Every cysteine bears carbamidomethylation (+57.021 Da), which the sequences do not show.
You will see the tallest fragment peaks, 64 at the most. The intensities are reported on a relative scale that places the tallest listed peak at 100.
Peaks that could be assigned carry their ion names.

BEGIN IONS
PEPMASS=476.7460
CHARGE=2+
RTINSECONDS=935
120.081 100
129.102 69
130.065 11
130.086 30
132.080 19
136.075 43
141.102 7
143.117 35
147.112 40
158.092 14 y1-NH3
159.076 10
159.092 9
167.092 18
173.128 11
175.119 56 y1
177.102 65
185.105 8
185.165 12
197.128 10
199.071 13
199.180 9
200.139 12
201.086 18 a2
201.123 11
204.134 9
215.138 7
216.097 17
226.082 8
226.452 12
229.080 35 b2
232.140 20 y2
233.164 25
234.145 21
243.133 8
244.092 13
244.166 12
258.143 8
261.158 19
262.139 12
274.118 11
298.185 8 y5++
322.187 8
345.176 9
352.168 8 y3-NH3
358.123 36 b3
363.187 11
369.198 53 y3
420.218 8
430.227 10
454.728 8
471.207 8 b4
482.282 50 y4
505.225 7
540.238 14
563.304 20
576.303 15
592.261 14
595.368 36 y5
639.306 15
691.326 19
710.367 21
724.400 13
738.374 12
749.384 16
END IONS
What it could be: {"(fo)-EAELIHGR": "highly likely, 90%"}
Molecular formula: C40H65N13O14
Calculated mass: 951.4774 Da
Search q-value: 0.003
Precursor neutral mass: 951.477 Da

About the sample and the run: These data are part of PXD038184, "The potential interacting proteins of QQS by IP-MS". Organism: Arabidopsis thaliana. Sample details: material: anthers; time: flower stage 12-15; extract: immunoprecipitate. Peptides were generated by digestion with trypsin. MS/MS on LTQ, fragmentation by HCD.